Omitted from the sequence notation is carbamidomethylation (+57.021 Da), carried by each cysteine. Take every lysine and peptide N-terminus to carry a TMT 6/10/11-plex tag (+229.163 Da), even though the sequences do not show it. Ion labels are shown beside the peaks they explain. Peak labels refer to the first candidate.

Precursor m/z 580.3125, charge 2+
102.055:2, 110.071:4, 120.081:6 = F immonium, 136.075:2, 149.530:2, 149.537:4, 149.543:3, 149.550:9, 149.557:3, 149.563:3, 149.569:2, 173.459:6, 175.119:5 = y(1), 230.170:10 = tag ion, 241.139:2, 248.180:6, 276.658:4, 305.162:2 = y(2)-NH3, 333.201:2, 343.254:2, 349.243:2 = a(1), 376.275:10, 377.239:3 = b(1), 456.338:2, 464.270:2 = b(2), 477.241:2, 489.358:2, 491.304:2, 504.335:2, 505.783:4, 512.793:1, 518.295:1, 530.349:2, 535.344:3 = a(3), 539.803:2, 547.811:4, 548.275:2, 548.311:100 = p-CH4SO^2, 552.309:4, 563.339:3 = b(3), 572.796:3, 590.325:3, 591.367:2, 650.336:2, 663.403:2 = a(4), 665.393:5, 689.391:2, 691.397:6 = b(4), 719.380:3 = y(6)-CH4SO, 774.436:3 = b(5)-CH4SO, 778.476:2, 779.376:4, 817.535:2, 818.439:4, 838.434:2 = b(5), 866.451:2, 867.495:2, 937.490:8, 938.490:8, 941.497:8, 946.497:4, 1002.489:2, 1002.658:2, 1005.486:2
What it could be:
1. FSVQM(+15.99)FR (90%)
Modifications: oxidation on M5 | Formula: C50[13C]4H83N12[15N]O13S | Backbone bonds with an ion: 6 of 6 | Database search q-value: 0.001 | Neutral mass: 1158.610 Da | Order not shown by the fragments: none

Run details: Source organism: Homo sapiens. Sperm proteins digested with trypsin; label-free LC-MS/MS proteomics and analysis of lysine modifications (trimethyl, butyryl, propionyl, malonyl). Conditions of this sample: material: sperm from semen; clinical group: normal. enzyme=trypsin. MS2 spectra: HCD, acquired on Orbitrap Fusion.